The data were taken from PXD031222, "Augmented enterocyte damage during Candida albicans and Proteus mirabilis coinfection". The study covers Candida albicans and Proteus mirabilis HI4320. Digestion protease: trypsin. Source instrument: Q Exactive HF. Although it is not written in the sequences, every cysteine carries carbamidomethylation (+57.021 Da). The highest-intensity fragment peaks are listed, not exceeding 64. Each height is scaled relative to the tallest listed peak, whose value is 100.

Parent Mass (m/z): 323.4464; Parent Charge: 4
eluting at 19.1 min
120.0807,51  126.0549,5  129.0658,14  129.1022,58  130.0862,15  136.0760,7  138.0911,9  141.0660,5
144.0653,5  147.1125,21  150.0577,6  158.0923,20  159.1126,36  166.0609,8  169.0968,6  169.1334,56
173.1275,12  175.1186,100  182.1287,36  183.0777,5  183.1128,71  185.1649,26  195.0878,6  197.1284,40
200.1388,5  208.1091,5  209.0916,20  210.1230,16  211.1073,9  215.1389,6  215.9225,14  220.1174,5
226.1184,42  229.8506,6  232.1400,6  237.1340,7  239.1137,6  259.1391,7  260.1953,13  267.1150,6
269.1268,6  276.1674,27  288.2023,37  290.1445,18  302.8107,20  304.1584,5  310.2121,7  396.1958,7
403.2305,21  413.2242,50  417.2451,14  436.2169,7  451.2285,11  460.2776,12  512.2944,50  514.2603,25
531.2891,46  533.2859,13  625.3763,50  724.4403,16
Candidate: QVNKPVIVHTR (99%)
Modified residues: none; Molecular formula: C57H99N19O15; Error: -0.2 ppm; Share of listed intensity explained: 30%; Bond coverage: 6 of 10; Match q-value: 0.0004
Ions assigned:
120.0807,51 [?]  126.0549,5 [?]  129.0658,14 [?]  129.1022,58 [?]  130.0862,15 [?]  136.0760,7 [?]  138.0911,9 [?]  141.0660,5 [?]
144.0653,5 [?]  147.1125,21 [?]  150.0577,6 [?]  158.0923,20 [y1-NH3]  159.1126,36 [?]  166.0609,8 [?]  169.0968,6 [?]  169.1334,56 [?]
173.1275,12 [?]  175.1186,100 [y1]  182.1287,36 [?]  183.0777,5 [?]  183.1128,71 [?]  185.1649,26 [?]  195.0878,6 [?]  197.1284,40 [?]
200.1388,5 [a2]  208.1091,5 [?]  209.0916,20 [?]  210.1230,16 [b2-H2O]  211.1073,9 [b2-NH3]  215.1389,6 [?]  215.9225,14 [?]  220.1174,5 [?]
226.1184,42 [?]  229.8506,6 [?]  232.1400,6 [?]  237.1340,7 [?]  239.1137,6 [?]  259.1391,7 [y2-NH3]  260.1953,13 [?]  267.1150,6 [?]
269.1268,6 [?]  276.1674,27 [y2]  288.2023,37 [?]  290.1445,18 [?]  302.8107,20 [?]  304.1584,5 [?]  310.2121,7 [internal-PVI]  396.1958,7 [y3-NH3]
403.2305,21 [?]  413.2242,50 [y3]  417.2451,14 [?]  436.2169,7 [?]  451.2285,11 [?]  460.2776,12 [?]  512.2944,50 [y4]  514.2603,25 [?]
531.2891,46 [?]  533.2859,13 [?]  625.3763,50 [y5]  724.4403,16 [y6]